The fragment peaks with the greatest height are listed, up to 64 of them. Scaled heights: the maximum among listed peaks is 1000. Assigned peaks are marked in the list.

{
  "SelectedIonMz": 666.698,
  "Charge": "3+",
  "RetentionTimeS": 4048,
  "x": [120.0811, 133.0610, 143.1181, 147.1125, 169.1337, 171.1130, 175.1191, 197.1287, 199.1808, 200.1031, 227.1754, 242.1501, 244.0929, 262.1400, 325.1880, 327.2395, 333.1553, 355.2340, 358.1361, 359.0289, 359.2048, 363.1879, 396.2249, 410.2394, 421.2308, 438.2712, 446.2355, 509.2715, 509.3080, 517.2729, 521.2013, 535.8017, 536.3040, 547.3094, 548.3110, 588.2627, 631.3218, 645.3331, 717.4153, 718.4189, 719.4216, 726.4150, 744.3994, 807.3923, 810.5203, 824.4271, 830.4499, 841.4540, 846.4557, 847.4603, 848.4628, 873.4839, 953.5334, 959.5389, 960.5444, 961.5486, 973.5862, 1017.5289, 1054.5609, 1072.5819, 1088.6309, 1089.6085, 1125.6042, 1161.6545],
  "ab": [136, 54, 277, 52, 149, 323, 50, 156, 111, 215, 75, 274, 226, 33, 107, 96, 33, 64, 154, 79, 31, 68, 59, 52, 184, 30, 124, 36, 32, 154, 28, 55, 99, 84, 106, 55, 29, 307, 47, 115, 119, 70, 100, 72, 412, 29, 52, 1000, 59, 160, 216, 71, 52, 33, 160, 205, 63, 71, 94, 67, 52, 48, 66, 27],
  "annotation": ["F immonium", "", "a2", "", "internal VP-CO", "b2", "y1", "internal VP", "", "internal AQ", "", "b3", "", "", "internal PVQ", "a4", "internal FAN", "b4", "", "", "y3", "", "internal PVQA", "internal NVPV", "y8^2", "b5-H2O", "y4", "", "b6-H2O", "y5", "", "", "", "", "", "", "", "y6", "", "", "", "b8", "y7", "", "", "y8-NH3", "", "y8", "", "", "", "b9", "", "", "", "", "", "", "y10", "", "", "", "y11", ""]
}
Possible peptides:
1) VAAITAAQFANVPVQASPSR (prob. 99%)
PTMs: none
Elemental formula: C88H144N26O27
Calculated monoisotopic mass: 1997.0694 Da
Explained intensity: 56%
Cleavages seen: 13 of 19
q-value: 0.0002
From protein: Photosynthetic reaction center subunit H (THSYN_31405, A0A2K8UJT6)
Location: 206-225

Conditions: Sample organism: Candidatus Thiodictyon syntrophicum str. Cad16. Conditions of this sample: strain: Cad16T; genome: GCA_002813775.1; material: cells from in situ dialysis bag culture; medium: autotrophic Pfennig's medium II; setting: Lake Cadagno chemocline, in situ. The enzyme used for digestion was trypsin. Spectra from Q Exactive, fragmentation method HCD.